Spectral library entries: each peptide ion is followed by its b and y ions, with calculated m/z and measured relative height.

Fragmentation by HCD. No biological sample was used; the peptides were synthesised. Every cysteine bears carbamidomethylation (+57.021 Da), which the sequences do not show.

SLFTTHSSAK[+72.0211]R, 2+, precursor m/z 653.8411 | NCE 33
175.119=24% y1
201.123=51% b2
379.201=31% y6++
429.725=19% y7++
480.249=24% y8++
533.304=31% y4
553.783=86% y9++
620.336=62% y5
757.395=100% y6
858.443=56% y7
959.490=77% y8
1106.559=28% y9

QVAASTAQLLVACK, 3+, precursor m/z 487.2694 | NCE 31
147.113=100% y1
189.594=1% y3++
228.134=12% b2
295.670=1% y5++
299.171=9% b3
307.143=64% y2
370.208=22% b4
378.181=75% y3
416.241=87% y7++
477.249=99% y4
558.288=14% b6
590.333=81% y5
629.325=12% b7
703.417=39% y6
757.384=24% b8
831.476=17% y7
870.468=7% b9
902.513=3% y8
983.552=1% b10

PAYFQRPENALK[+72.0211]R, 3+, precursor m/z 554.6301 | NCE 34
169.097=25% b2
175.119=10% y1
332.160=4% b3
375.235=2% y2
382.198=1% b6++
450.251=1% y7++
479.229=1% b4
488.319=2% y3
528.301=3% y8++
559.356=2% y4
592.331=12% y9++
665.865=34% y10++
673.399=5% y5
747.397=97% y11++
782.915=100% y12++
899.495=18% y7

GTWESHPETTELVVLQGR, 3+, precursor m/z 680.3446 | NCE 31
175.119=21% y1
232.140=24% y2
237.145=13% y4++
336.214=1% y6++
345.156=2% b3
360.199=38% y3
398.175=2% b7++
457.277=1% y8++
473.283=90% y4
474.198=2% b4
558.325=2% y10++
563.744=3% b10++
572.352=100% y5
628.265=16% b11++
671.420=62% y6
684.807=3% b12++
698.289=16% b6
739.902=1% y13++
783.418=2% y14++
784.504=23% y7
847.939=2% y15++
913.547=8% y8
924.385=6% b8
940.979=7% y16++
1014.594=1% y9
1025.432=6% b9
1115.642=1% y10
1126.480=1% b10
1255.523=29% b11
1341.737=7% y12
1368.607=27% b12
1467.675=7% b13